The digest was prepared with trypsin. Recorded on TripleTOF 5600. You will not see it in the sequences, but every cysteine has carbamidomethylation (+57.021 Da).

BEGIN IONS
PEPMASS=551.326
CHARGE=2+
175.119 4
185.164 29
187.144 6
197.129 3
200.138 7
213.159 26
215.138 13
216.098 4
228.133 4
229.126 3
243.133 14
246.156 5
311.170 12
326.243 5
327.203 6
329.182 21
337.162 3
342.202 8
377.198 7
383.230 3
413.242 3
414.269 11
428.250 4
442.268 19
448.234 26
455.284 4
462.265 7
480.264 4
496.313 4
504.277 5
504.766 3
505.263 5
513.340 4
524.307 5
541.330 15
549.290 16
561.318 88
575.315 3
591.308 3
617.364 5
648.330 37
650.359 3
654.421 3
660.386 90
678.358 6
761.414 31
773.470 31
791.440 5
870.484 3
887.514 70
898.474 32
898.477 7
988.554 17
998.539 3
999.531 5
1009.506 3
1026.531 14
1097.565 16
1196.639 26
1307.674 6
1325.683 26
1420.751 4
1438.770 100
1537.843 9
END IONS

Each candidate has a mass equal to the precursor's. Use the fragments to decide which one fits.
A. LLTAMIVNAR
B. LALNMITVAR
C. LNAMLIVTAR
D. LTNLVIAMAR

Choice D (LTNLVIAMAR). The counts of b and y ions that match are 3 for A, 3 for B, 4 for C and 14 for D.

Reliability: 0.99
Peak identities: [(175.119, "y_1"), (185.164, "internal LV-CO"), (187.144, "a_2"), (197.129, "b_2-H2O"), (200.138, "internal NL-CO"), (213.159, "internal LV"), (215.138, "b_2"), (216.098, "internal TN"), (228.133, "internal NL"), (229.126, "y_2-NH3"), (246.156, "y_2"), (311.170, "b_3-H2O"), (326.243, "internal LVI"), (327.203, "internal NLV"), (329.182, "b_3"), (377.198, "y_3"), (414.269, "a_4"), (428.250, "internal TNLV"), (442.268, "b_4"), (448.234, "y_4"), (513.340, "a_5"), (524.307, "b_5-NH3"), (541.330, "b_5"), (561.318, "y_5"), (654.421, "b_6"), (660.386, "y_6"), (773.470, "y_7"), (870.484, "y_8-NH3"), (887.514, "y_8"), (988.554, "y_9")]